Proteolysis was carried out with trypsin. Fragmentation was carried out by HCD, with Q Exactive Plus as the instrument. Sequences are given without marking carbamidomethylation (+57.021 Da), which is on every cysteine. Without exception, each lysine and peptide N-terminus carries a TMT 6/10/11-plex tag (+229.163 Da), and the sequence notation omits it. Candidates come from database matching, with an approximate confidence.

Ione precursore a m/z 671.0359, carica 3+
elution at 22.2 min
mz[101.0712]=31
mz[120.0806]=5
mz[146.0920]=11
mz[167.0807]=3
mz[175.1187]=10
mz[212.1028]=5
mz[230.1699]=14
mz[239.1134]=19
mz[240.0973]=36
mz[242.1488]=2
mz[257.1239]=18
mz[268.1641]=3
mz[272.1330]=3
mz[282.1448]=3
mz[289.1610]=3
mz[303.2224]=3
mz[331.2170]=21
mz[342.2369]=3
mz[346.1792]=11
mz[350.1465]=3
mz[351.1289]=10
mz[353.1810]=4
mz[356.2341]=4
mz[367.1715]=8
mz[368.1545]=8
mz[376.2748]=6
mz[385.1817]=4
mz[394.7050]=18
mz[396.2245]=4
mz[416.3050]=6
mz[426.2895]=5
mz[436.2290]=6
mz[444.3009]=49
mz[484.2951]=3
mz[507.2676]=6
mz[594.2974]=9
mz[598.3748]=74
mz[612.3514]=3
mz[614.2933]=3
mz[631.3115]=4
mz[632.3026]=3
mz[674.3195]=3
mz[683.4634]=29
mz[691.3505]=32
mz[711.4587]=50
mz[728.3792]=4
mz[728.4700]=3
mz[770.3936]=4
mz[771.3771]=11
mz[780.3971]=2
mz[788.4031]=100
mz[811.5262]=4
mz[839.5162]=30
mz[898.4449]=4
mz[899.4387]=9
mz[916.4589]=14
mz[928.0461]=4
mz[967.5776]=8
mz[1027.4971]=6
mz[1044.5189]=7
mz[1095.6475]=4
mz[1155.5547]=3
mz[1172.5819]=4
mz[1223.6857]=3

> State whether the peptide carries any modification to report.
No, there is none to report.

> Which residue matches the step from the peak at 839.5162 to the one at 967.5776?
The residue matching the gap of 128.0614 is glutamine (Q), residue mass 128.0586.

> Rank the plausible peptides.
TLPGIQQQQPPSAFNR (99%)

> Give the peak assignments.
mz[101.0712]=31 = imm. Q
mz[120.0806]=5 = imm. F
mz[146.0920]=11 = n/a
mz[167.0807]=3 = n/a
mz[175.1187]=10 = y1
mz[212.1028]=5 = n/a
mz[230.1699]=14 = intact tag
mz[239.1134]=19 = n/a
mz[240.0973]=36 = n/a
mz[242.1488]=2 = internal-IQ
mz[257.1239]=18 = internal-QQ
mz[268.1641]=3 = internal-LPG
mz[272.1330]=3 = y2-NH3
mz[282.1448]=3 = internal-PPS
mz[289.1610]=3 = y2
mz[303.2224]=3 = a1
mz[331.2170]=21 = b1
mz[342.2369]=3 = n/a
mz[346.1792]=11 = y6++
mz[350.1465]=3 = n/a
mz[351.1289]=10 = n/a
mz[353.1810]=4 = internal-PPSA
mz[356.2341]=4 = n/a
mz[367.1715]=8 = n/a
mz[368.1545]=8 = n/a
mz[376.2748]=6 = n/a
mz[385.1817]=4 = internal-QQQ
mz[394.7050]=18 = y7++
mz[396.2245]=4 = internal-PGIQ
mz[416.3050]=6 = a2
mz[426.2895]=5 = b2-H2O
mz[436.2290]=6 = y3
mz[444.3009]=49 = b2
mz[484.2951]=3 = n/a
mz[507.2676]=6 = y4
mz[594.2974]=9 = y5
mz[598.3748]=74 = b4
mz[612.3514]=3 = n/a
mz[614.2933]=3 = internal-PPSAFN
mz[631.3115]=4 = n/a
mz[632.3026]=3 = n/a
mz[674.3195]=3 = y6-NH3
mz[683.4634]=29 = a5
mz[691.3505]=32 = y6
mz[711.4587]=50 = b5
mz[728.3792]=4 = n/a
mz[728.4700]=3 = n/a
mz[770.3936]=4 = y7-H2O
mz[771.3771]=11 = y7-NH3
mz[780.3971]=2 = n/a
mz[788.4031]=100 = y7
mz[811.5262]=4 = a6
mz[839.5162]=30 = b6
mz[898.4449]=4 = y8-H2O
mz[899.4387]=9 = y8-NH3
mz[916.4589]=14 = y8
mz[928.0461]=4 = n/a
mz[967.5776]=8 = b7
mz[1027.4971]=6 = y9-NH3
mz[1044.5189]=7 = y9
mz[1095.6475]=4 = n/a
mz[1155.5547]=3 = y10-NH3
mz[1172.5819]=4 = y10
mz[1223.6857]=3 = b9

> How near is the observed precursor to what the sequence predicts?
A theoretical m/z of 671.0356 puts the error at +0.5 ppm.

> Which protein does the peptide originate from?
SWI/SNF related, matrix associated, actin dependent regulator of chromatin, subfamily a, member 2 (SMARCA2, A0A1D5PC01), residues 209 to 224.